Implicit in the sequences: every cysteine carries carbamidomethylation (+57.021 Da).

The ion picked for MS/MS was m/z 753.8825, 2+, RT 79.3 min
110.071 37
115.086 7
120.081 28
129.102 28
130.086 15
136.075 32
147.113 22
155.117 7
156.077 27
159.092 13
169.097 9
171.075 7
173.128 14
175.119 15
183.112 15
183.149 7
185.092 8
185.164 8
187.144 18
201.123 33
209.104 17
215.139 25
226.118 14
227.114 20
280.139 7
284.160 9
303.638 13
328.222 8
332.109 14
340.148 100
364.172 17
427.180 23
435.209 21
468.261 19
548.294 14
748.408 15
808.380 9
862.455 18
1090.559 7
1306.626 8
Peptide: LSTDDLNSLIAHAH - very high
Formula: C64H103N19O23
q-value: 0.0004
Taxon: Homo sapiens
Specificity: one end was not made by the enzyme
Order not shown by the fragments: L1-S2, T3-D4, D5-L6, S8-L9
Annotated peaks: y1 = 156.077, y2 = 227.114, y3 = 364.172, y4 = 435.209, y5 = 548.294, y7 = 748.408, y8 = 862.455, y10 = 1090.559, y12 = 1306.626, b2 = 201.123, y2-18 = 209.104, b2-18 = 183.112, b3-18 = 284.160, a2 = 173.128, int(AHA) = 280.139, int(TDD) = 332.109, Imm-H = 110.071

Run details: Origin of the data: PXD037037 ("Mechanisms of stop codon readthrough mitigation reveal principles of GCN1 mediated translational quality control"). The study covers Caenorhabditis elegans and Homo sapiens. Digestion enzyme: trypsin. The fragmentation method was HCD, and the measurements were made on Q Exactive HF.